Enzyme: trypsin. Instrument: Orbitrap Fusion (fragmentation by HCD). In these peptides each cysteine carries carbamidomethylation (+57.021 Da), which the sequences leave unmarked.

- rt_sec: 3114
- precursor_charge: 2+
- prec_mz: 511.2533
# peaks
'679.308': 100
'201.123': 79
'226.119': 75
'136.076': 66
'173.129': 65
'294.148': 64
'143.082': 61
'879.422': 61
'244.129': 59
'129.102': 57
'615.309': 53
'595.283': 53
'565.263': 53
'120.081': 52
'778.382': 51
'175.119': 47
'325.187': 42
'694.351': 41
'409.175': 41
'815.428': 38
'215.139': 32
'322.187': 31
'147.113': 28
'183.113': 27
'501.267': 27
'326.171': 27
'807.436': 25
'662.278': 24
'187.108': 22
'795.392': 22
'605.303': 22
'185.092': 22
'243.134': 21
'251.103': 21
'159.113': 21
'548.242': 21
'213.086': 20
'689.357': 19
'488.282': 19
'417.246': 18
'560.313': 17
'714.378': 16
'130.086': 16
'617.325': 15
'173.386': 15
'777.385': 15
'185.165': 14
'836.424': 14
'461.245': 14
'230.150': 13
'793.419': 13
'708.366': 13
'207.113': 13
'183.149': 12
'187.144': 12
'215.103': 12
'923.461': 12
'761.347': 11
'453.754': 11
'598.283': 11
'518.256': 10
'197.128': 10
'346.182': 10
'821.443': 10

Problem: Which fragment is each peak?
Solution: y1 147.113 | y2 294.148 | y3 409.175 | y5 565.263 | y6 679.308 | y7 778.382 | y8 879.422 | b1 143.082 | b2 244.129 | y1-H2O 129.102 | y1-NH3 130.086 | y2-CH4SO 230.150 | y5-CH4SO 501.267 | y5-NH3 548.242 | y6-CH4SO 615.309 | y6-NH3 662.278 | y7-CH4SO 714.378 | y7-NH3 761.347 | y8-CH4SO 815.428 | b2-H2O 226.119 | b3-H2O 325.187

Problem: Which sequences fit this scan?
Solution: [+43.0058]-VTVNGVDM[+15.9949]K, probability 0.90

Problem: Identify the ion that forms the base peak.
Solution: The ion observed at m/z 679.308 is y6. It represents the last 6 residues (NGVDMK), charge 1+.

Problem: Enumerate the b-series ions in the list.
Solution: b1 and b2.

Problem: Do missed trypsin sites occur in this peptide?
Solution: No missed sites.

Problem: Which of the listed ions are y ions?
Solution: y1, y2, y3, y5, y6, y7 and y8.